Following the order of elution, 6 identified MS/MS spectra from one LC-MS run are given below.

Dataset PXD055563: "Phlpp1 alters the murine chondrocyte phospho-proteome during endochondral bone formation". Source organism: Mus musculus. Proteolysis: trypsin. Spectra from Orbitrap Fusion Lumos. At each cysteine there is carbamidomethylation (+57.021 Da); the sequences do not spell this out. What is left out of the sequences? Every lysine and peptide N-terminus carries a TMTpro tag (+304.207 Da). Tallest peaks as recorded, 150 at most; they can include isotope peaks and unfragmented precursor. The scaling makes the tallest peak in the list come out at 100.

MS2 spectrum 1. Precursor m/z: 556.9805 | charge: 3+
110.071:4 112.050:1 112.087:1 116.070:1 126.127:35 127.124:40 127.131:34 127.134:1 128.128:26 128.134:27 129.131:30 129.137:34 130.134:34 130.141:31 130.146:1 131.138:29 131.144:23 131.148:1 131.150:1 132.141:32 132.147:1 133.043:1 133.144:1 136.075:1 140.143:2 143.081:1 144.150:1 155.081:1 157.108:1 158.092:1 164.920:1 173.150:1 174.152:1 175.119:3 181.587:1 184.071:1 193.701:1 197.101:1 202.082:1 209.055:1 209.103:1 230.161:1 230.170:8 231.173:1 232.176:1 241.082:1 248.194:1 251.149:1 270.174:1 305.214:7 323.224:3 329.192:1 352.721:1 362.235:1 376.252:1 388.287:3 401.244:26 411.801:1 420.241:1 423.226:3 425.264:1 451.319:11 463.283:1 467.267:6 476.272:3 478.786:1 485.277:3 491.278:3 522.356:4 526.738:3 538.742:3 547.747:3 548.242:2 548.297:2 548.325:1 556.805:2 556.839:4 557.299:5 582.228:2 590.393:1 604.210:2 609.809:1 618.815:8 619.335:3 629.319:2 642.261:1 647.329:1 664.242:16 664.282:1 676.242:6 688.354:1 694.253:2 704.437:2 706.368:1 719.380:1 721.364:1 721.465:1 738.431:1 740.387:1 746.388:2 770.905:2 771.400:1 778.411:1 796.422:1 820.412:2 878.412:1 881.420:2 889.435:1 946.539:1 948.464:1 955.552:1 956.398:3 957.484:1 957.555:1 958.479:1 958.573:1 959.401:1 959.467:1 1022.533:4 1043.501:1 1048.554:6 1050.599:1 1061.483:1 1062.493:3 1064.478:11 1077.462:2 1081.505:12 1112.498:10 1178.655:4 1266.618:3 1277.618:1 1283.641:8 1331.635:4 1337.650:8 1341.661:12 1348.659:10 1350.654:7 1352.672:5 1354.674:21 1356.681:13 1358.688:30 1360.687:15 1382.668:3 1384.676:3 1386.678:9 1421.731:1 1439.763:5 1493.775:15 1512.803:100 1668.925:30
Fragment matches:
451.319 → y1
721.465 → y3
425.264 → y4(2+)
1050.599 → y6
1178.655 → y8
362.235 → b1
491.278 → b2
548.297 → b3
619.335 → b4
706.368 → b5
820.412 → b6
948.464 → b7
609.809 → b9(2+)
590.393 → y2-NH3
704.437 → y3-NH3
352.721 → y3-NH3(2+)
946.539 → y5-NH3
688.354 → b5-H2O
463.283 → a2
1668.925 → prec
112.087 → immonium R-NH3
305.214 → tag ion
126.127 → reporter ion
127.124 → reporter ion
127.131 → reporter ion
127.134 → reporter ion
128.128 → reporter ion
128.134 → reporter ion
129.131 → reporter ion
129.137 → reporter ion
130.134 → reporter ion
130.141 → reporter ion
130.146 → reporter ion
131.138 → reporter ion
131.144 → reporter ion
131.148 → reporter ion
131.150 → reporter ion
132.141 → reporter ion
132.147 → reporter ion
133.144 → reporter ion
Hits:
1. GEGASNQNRK	0.90
Mods: only the fixed ones; Matched intensity: 48%; Protein match: Ribosome-binding protein 1 (Rrbp1, Q99PL5); Protein positions: 733-742

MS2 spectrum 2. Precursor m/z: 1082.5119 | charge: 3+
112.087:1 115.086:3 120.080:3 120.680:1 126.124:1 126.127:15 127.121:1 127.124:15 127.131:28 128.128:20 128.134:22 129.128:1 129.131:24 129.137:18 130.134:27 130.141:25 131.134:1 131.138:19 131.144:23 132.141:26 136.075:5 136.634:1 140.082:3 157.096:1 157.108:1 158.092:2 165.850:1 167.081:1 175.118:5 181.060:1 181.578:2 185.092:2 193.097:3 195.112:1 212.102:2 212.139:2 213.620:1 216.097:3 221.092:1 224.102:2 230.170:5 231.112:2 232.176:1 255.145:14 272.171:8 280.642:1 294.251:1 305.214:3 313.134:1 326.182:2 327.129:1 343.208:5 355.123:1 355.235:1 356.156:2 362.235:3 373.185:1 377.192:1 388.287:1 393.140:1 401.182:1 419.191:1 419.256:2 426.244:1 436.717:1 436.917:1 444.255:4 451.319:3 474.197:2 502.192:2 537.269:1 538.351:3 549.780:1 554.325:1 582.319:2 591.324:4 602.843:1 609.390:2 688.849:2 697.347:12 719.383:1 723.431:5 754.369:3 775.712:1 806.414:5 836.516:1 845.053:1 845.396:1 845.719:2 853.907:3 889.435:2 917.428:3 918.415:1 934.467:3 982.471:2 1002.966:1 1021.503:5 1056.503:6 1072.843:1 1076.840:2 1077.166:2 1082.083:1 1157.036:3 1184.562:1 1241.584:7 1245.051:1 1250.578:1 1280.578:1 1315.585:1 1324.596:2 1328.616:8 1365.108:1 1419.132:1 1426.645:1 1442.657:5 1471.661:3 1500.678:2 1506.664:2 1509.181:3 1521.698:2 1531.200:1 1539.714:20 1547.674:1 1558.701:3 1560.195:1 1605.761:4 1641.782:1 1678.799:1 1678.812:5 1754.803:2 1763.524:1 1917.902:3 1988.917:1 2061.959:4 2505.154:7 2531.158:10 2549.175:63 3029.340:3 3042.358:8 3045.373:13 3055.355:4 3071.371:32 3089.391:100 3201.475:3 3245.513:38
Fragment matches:
175.118 → y1
272.171 → y2
343.208 → y3
444.255 → y4
591.324 → y5
719.383 → y6
806.414 → y7
934.467 → y8
1021.503 → y9
1184.562 → y10
1241.584 → y11
1328.616 → y12
1442.657 → y13
1539.714 → y14
1754.803 → y16
1988.917 → y18
2549.175 → y23
362.235 → b1
419.256 → b2
582.319 → b3
697.347 → b4
754.369 → b5
917.428 → b6
537.269 → b7(2+)
1605.761 → b12
853.907 → b13(2+)
1917.902 → b15
1002.966 → b16(2+)
2061.959 → b17
157.108 → y1-H2O
158.092 → y1-NH3
255.145 → y2-NH3
326.182 → y3-NH3
426.244 → y4-H2O
1521.698 → y14-H2O
2531.158 → y23-H2O
1056.503 → b7-NH3
554.325 → a3
889.435 → a6
1076.840 → prec-NH3(3+)
3245.513 → prec
157.096 → internal-PS-CO
167.081 → internal-PS-H2O
185.092 → internal-PS
193.097 → internal-GY-CO
212.102 → internal-PN
216.097 → internal-NT
221.092 → internal-GY
356.156 → internal-PNSG
377.192 → internal-GYR
393.140 → internal-GYDG
419.191 → internal-PSFS
112.087 → immonium R-NH3
120.080 → immonium F
136.075 → immonium Y
305.214 → tag ion
126.124 → reporter ion
126.127 → reporter ion
127.121 → reporter ion
127.124 → reporter ion
127.131 → reporter ion
128.128 → reporter ion
128.134 → reporter ion
129.128 → reporter ion
129.131 → reporter ion
129.137 → reporter ion
130.134 → reporter ion
130.141 → reporter ion
131.134 → reporter ion
131.138 → reporter ion
131.144 → reporter ion
132.141 → reporter ion
1077.166 → prec-NH3(3+)+i
Hits:
1. GGYDGYRPSFSNTPNSGYSQSQFTAPR	0.99
Mods: only the fixed ones; Matched intensity: 67%; Protein match: Caprin-1 (Caprin1, Q60865); Protein positions: 632-658

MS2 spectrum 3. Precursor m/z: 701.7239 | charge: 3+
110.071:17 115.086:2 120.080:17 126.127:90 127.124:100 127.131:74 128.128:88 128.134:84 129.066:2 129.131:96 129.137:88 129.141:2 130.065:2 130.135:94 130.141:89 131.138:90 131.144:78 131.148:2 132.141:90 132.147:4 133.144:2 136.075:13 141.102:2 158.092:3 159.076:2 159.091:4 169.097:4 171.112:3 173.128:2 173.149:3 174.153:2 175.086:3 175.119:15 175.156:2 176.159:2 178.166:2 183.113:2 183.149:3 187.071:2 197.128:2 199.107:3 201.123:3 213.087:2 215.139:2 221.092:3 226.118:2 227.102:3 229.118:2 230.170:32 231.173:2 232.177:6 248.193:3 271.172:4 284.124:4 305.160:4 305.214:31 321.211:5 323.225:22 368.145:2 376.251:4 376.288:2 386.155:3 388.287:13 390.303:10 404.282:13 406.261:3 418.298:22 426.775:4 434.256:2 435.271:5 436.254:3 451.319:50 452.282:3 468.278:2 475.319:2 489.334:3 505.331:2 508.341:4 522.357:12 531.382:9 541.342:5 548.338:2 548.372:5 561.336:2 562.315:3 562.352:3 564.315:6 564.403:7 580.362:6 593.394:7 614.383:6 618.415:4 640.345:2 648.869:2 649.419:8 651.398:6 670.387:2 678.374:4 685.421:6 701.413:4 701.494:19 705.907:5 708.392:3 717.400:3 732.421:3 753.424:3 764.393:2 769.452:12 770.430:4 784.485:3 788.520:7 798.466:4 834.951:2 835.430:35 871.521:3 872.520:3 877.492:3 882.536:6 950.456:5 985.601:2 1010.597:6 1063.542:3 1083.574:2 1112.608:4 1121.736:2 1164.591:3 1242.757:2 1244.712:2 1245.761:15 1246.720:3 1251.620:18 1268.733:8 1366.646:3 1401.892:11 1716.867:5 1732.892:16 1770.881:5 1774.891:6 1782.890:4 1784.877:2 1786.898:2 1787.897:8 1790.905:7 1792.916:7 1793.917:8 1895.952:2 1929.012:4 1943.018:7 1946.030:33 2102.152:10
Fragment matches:
175.119 → y1
435.271 → y3
564.315 → y4
764.393 → y6
835.430 → y7
950.456 → y8
1063.542 → y9
1164.591 → y10
1251.620 → y11
1366.646 → y12
426.775 → b2(2+)
1268.733 → b6
670.387 → b7(2+)
705.907 → b8(2+)
770.430 → b9(2+)
834.951 → b10(2+)
158.092 → y1-NH3
305.160 → y2-NH3
120.080 → immonium F
305.214 → tag ion
126.127 → reporter ion
127.124 → reporter ion
127.131 → reporter ion
128.128 → reporter ion
128.134 → reporter ion
129.131 → reporter ion
129.137 → reporter ion
129.141 → reporter ion
130.135 → reporter ion
130.141 → reporter ion
131.138 → reporter ion
131.144 → reporter ion
131.148 → reporter ion
132.141 → reporter ion
132.147 → reporter ion
133.144 → reporter ion
Hits:
1. KDSTLDAAEEIFR	0.99
Mods: only the fixed ones; Matched intensity: 65%; Protein match: Kynurenine--oxoglutarate transaminase 3 (Kyat3, Q71RI9); Protein positions: 436-448

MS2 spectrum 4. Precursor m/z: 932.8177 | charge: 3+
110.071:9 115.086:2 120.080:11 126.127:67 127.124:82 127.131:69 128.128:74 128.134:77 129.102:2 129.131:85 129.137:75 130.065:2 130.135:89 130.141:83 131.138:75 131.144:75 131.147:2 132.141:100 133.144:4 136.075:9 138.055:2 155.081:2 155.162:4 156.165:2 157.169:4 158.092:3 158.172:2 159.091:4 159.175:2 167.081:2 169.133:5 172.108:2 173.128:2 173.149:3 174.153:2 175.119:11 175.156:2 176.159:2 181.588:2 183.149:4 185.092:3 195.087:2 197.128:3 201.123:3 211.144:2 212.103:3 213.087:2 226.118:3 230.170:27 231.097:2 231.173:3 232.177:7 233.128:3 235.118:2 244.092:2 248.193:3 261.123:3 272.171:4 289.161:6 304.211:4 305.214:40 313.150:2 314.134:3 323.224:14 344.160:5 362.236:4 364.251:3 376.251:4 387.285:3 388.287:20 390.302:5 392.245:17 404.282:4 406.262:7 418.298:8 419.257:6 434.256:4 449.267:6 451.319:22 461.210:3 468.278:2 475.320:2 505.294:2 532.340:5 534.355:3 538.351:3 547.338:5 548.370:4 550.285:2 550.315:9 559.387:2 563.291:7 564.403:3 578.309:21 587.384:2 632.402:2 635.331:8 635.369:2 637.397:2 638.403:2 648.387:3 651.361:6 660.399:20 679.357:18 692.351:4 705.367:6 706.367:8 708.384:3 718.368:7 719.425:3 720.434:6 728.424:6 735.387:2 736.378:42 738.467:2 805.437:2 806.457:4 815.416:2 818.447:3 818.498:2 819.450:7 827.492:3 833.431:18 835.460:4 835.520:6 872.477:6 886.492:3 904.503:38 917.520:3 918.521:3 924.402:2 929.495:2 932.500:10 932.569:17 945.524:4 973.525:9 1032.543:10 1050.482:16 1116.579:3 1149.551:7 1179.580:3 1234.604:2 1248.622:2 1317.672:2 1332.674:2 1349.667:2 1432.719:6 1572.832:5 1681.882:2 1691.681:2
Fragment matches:
175.119 → y1
289.161 → y3
461.210 → y5
1050.482 → y10
1149.551 → y11
1248.622 → y12
1349.667 → y13
419.257 → b1
532.340 → b2
660.399 → b3
872.477 → b5
973.525 → b6
158.092 → y1-NH3
1317.672 → b9-NH3
632.402 → a3
136.075 → immonium Y
305.214 → tag ion
126.127 → reporter ion
127.124 → reporter ion
127.131 → reporter ion
128.128 → reporter ion
128.134 → reporter ion
129.131 → reporter ion
129.137 → reporter ion
130.135 → reporter ion
130.141 → reporter ion
131.138 → reporter ion
131.144 → reporter ion
131.147 → reporter ion
132.141 → reporter ion
133.144 → reporter ion
Hits:
1. NLQPDTPYTITVVPVYTEGDGGR	0.90
Mods: only the fixed ones; Matched intensity: 63%; Protein match: Collagen alpha-1(XII) chain (Col12a1, Q60847); Protein positions: 1904-1926

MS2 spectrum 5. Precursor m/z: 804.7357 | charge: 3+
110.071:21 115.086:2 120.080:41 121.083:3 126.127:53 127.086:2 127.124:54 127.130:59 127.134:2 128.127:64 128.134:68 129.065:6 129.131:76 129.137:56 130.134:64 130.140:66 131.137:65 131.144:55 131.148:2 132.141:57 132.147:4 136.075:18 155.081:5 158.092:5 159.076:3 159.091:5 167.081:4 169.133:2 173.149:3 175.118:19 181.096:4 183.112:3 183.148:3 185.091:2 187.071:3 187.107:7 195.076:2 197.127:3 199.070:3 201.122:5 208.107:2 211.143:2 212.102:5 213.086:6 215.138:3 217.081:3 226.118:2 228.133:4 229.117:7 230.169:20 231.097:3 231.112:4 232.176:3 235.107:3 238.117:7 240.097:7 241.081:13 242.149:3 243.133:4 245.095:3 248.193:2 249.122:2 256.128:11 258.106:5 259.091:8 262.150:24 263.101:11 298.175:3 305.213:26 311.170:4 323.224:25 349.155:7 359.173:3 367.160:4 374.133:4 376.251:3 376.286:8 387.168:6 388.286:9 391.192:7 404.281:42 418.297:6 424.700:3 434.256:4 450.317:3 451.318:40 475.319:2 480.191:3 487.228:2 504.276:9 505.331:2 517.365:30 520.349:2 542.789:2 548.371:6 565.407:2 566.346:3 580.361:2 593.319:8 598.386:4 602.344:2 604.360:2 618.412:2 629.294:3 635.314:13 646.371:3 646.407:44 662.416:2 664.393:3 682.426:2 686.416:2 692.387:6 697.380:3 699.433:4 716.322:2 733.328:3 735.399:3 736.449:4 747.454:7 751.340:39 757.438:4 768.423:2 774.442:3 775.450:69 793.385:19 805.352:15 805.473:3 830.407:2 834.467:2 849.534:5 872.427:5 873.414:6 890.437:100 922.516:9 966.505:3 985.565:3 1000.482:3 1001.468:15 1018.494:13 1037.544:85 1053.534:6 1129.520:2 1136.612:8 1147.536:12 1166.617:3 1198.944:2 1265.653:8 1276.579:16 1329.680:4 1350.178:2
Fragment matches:
175.118 → y1
262.150 → y2
391.192 → y3
504.276 → y4
635.314 → y5
793.385 → y7
890.437 → y8
1018.494 → y9
1147.536 → y10
1276.579 → y11
404.281 → b1
517.365 → b2
646.407 → b3
775.450 → b4
922.516 → b5
1037.544 → b6
1136.612 → b7
1265.653 → b8
158.092 → y1-NH3
872.427 → y8-H2O
873.414 → y8-NH3
1000.482 → y9-H2O
1001.468 → y9-NH3
1129.520 → y10-H2O
757.438 → b4-H2O
376.286 → a1
618.412 → a3
747.454 → a4
127.086 → internal-PG-CO
155.081 → internal-PG
159.076 → internal-GT
199.070 → internal-ES-H2O
201.122 → internal-VE-CO
215.138 → internal-LE-CO
217.081 → internal-ES
226.118 → internal-QP
229.117 → internal-VE
231.097 → internal-EE-CO
235.107 → internal-FD-CO
238.117 → internal-PGT-H2O
240.097 → internal-EQ-H2O
241.081 → internal-EE-H2O
243.133 → internal-LE
256.128 → internal-PGT
258.106 → internal-EQ
259.091 → internal-EE
263.101 → internal-FD
387.168 → internal-PGTM
629.294 → internal-PGTMLE
120.080 → immonium F
305.213 → tag ion
126.127 → reporter ion
127.124 → reporter ion
127.130 → reporter ion
127.134 → reporter ion
128.127 → reporter ion
128.134 → reporter ion
129.131 → reporter ion
129.137 → reporter ion
130.134 → reporter ion
130.140 → reporter ion
131.137 → reporter ion
131.144 → reporter ion
131.148 → reporter ion
132.141 → reporter ion
132.147 → reporter ion
121.083 → immonium F+i
Hits:
1. VLEEFDVEEQPGTMLESR	0.99
Mods: only the fixed ones; Matched intensity: 78%; Protein match: Pyridine nucleotide-disulfide oxidoreductase domain-containing protein 1 (Pyroxd1, Q3TMV7); Protein positions: 56-73

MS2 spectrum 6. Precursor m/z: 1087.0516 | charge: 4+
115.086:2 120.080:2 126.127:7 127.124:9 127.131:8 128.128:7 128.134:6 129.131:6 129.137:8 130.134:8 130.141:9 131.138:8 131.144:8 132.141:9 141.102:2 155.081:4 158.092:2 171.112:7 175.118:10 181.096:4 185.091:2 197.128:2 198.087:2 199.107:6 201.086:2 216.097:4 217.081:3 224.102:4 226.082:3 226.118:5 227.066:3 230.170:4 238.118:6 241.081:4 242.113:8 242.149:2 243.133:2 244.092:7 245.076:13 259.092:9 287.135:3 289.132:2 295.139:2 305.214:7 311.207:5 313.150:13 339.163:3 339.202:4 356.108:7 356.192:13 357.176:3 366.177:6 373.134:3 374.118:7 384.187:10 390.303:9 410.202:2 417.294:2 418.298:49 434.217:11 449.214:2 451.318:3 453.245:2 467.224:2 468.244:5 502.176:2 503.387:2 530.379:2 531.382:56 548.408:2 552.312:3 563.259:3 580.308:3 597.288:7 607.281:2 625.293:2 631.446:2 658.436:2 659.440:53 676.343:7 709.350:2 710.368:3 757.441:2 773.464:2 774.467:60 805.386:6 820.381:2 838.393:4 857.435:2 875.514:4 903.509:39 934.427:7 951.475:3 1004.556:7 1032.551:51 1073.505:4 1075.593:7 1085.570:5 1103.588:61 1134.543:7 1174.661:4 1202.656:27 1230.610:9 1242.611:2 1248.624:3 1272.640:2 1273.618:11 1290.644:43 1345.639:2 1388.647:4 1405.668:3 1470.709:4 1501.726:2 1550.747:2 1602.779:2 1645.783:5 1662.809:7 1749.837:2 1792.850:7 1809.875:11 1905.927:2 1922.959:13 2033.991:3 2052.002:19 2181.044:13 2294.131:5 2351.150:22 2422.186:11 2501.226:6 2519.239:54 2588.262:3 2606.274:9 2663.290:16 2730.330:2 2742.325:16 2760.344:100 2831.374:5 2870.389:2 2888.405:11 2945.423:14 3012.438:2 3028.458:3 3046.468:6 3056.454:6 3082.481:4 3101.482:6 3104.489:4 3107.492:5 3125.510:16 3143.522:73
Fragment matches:
175.118 → y1
434.217 → y3
563.259 → y4
676.343 → y5
805.386 → y6
934.427 → y7
1290.644 → y10
1405.668 → y11
1662.809 → y14
1809.875 → y15
1922.959 → y16
2052.002 → y17
2181.044 → y18
2294.131 → y19
2351.150 → y20
2422.186 → y21
2519.239 → y22
2606.274 → y23
2663.290 → y24
2760.344 → y25
2831.374 → y26
2888.405 → y27
2945.423 → y28
3046.468 → y29
3143.522 → y30
418.298 → b1
531.382 → b2
659.440 → b3
774.467 → b4
903.509 → b5
1032.551 → b6
1103.588 → b7
1202.656 → b8
158.092 → y1-NH3
289.132 → y2-NH3
1073.505 → y8-NH3
1272.640 → y10-H2O
1273.618 → y10-NH3
1388.647 → y11-NH3
1501.726 → y12-NH3
1645.783 → y14-NH3
1792.850 → y15-NH3
1905.927 → y16-NH3
2033.991 → y17-H2O
2501.226 → y22-H2O
2588.262 → y23-H2O
2742.325 → y25-H2O
2870.389 → y27-H2O
3028.458 → y29-H2O
757.441 → b4-NH3
390.303 → a1
503.387 → a2
631.446 → a3
875.514 → a5
1004.556 → a6
1075.593 → a7
1174.661 → a8
155.081 → internal-PG
171.112 → internal-AV
181.096 → internal-PT-H2O
185.091 → internal-SP
197.128 → internal-VP
198.087 → internal-TGG-H2O
199.107 → internal-PT
201.086 → internal-EA
216.097 → internal-TGG
217.081 → internal-DE-CO
224.102 → internal-PGS-H2O
226.118 → internal-GAP
227.066 → internal-DE-H2O
241.081 → internal-EE-H2O
242.113 → internal-PGS
242.149 → internal-IQ
243.133 → internal-LE
244.092 → internal-QD
245.076 → internal-DE
259.092 → internal-EE
287.135 → internal-TGGA
313.150 → internal-PTGG
339.163 → internal-PGSP
339.202 → internal-PAGL
356.108 → internal-DEE-H2O
357.176 → internal-IQD
373.134 → internal-QDE
374.118 → internal-DEE
384.187 → internal-PTGGA
410.202 → internal-PGSPA
467.224 → internal-PGSPAG
468.244 → internal-PAGLE
502.176 → internal-QDEE
597.288 → internal-PAGLEE
120.080 → immonium F
305.214 → tag ion
126.127 → reporter ion
127.124 → reporter ion
127.131 → reporter ion
128.128 → reporter ion
128.134 → reporter ion
129.131 → reporter ion
129.137 → reporter ion
130.134 → reporter ion
130.141 → reporter ion
131.138 → reporter ion
131.144 → reporter ion
132.141 → reporter ion
Hits:
1. LIQDEEAVPTGGAPGSPAGLEEIFGSLDSLREEIEQMR	0.99
Mods: only the fixed ones; Matched intensity: 88%; Protein match: Collagen alpha-2(XI) chain (Col11a2, Q64739); Protein positions: 1521-1558